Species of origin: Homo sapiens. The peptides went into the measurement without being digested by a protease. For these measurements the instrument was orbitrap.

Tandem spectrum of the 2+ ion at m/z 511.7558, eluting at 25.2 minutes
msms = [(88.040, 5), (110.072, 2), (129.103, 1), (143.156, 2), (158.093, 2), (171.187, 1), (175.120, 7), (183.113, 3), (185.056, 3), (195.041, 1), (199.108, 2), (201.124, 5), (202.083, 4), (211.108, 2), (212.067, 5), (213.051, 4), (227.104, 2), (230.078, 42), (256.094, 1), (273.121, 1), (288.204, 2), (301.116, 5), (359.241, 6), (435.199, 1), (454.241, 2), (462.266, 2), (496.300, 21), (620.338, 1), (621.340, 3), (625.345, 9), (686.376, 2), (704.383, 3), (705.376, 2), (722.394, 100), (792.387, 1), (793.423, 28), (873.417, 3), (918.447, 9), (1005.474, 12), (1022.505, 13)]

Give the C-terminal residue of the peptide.
Arginine, symbol R.

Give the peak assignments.
88.040 -> a1 | 110.072 -> imm(H) | 158.093 -> y1-17 | 175.120 -> y1 | 199.108 -> int. PE-28 | 202.083 -> a2 | 212.067 -> b2-18 | 213.051 -> b2-17 | 227.104 -> int. PE | 230.078 -> b2 | 273.121 -> a3 | 288.204 -> y2 | 301.116 -> b3 | 359.241 -> y3 | 435.199 -> int. APEH | 454.241 -> y8^2 | 496.300 -> y4 | 625.345 -> y5 | 704.383 -> y6-18 | 705.376 -> y6-17 | 722.394 -> y6 | 1022.505 -> p

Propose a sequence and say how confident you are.
DNAPEHALR
Conf.: very strong, 99%

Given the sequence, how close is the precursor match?
Theoretical m/z = 511.7543, thus error = +2.9 ppm.

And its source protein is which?
Ragulator complex protein LAMTOR3 (LAMTOR3, Q9UHA4), residues 38 to 46.

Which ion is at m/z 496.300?
The signal at m/z 496.300 corresponds to y4, namely the last 4 residues (HALR), charge 1+.

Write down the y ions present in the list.
y1, y2, y3, y4, y5, y6 and y8.